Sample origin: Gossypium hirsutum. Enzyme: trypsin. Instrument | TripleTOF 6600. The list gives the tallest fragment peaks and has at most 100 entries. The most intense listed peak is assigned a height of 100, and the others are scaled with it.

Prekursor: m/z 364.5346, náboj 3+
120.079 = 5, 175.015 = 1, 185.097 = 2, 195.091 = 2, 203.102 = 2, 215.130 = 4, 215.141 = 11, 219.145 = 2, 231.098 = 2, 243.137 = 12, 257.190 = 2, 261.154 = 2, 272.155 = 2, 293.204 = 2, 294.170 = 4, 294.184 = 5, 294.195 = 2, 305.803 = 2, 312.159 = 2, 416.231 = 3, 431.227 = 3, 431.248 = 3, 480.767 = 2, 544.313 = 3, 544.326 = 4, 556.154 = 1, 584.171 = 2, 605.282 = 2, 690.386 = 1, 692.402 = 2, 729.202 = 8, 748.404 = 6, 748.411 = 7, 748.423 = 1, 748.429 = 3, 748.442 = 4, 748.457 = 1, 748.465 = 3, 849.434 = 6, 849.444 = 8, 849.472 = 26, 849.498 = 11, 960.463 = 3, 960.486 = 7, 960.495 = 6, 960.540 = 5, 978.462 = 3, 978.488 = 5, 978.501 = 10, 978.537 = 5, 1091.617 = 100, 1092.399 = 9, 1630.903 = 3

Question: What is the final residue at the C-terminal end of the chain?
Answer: Lysine, written K.

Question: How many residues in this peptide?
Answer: 9 amino acid residues.

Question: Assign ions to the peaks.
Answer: 294.184 y2 +FK, 431.248 y3 +H, 544.326 y4 +L, 748.411 y6 +GF, 849.472 y7 +T, 978.501 y8 +E, 243.137 b2 +LE, 416.231 y7-H2O^2, 960.495 y8-H2O, 215.141 a2, 120.079 F immonium

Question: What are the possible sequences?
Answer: LETGFLHFK
Confidence: 99%
Alternatives: none found

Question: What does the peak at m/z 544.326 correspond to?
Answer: m/z 544.326, ion y4, the last 4 residues (LHFK), charge 1+.

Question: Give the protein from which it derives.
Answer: Carbonic anhydrase (LOC107886584, A0A1U8HQ14), residues 75 to 83 (shared; other genes: 1).

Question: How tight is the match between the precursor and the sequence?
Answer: Referenced to the computed m/z of 364.5343, the error is +0.8 ppm.